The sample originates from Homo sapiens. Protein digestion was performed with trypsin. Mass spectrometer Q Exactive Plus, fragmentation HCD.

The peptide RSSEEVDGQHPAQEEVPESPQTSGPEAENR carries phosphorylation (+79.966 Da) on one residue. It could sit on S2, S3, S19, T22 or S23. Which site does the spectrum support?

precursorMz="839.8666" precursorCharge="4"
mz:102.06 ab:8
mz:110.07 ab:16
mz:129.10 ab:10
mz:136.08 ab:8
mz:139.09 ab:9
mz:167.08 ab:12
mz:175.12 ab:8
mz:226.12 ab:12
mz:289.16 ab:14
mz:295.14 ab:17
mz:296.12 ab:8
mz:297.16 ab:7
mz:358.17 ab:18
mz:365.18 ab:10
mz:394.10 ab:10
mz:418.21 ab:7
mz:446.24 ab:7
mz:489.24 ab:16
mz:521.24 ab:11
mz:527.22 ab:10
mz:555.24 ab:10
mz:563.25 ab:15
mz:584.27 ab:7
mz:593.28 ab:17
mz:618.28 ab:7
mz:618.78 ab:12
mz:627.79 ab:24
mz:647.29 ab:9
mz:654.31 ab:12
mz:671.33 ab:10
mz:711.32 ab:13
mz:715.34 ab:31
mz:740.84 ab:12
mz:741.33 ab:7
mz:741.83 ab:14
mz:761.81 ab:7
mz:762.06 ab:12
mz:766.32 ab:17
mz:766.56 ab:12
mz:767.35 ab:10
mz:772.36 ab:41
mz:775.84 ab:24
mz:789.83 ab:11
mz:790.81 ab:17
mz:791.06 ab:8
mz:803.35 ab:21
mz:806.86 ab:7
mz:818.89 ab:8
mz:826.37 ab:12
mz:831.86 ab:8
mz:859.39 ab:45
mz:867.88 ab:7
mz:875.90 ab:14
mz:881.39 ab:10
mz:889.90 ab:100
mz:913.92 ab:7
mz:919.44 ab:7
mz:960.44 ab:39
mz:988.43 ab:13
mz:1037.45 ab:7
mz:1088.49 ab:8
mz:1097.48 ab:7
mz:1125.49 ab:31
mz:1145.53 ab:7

site: S19 | peptide: RSSEEVDGQHPAQEEVPES(+79.97)PQTSGPEAENR. S19 fits y11++ at 593.28, y9 at 960.44 and y10 at 1088.49; the alternative, T22, fails to. Putting the modification on S19 matches y11++ at 593.28, y8 at 859.39 and y9 at 960.44; putting it on S23 does not. There is a fit between b14++ at 775.84, b16++ at 889.90 and b10 at 1125.49 and S19, and none between b14++ at 775.84, b16++ at 889.90 and b10 at 1125.49 and S3.

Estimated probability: 0.99
Ion assignments: y1 (175.12) | y2 (289.16) | y3 (418.21) | y4 (489.24) | y5 (618.28) | y6 (715.34) | y6++ (358.17) | y7 (772.36) | y8 (859.39) | y9 (960.44) | y10 (1088.49) | y11++ (593.28) | y14++ (789.83) | b7 (803.35) | b9 (988.43) | b10 (1125.49) | b10++ (563.25) | b12++ (647.29) | b13++ (711.32) | b14++ (775.84) | b16++ (889.90) | y11-H2O++ (584.27) | y12-H3PO4++ (627.79) | y14-H3PO4++ (740.84) | b15-NH3++ (831.86) | b16-NH3++ (881.39) | b19-H3PO4++ (1037.45) | PQ internal (226.12) | PAQ internal (297.16) | PES(+79.97) internal (394.10) | PAQEE internal (555.24) | PAQEEV internal (654.31) | imm. E (102.06) | imm. H (110.07)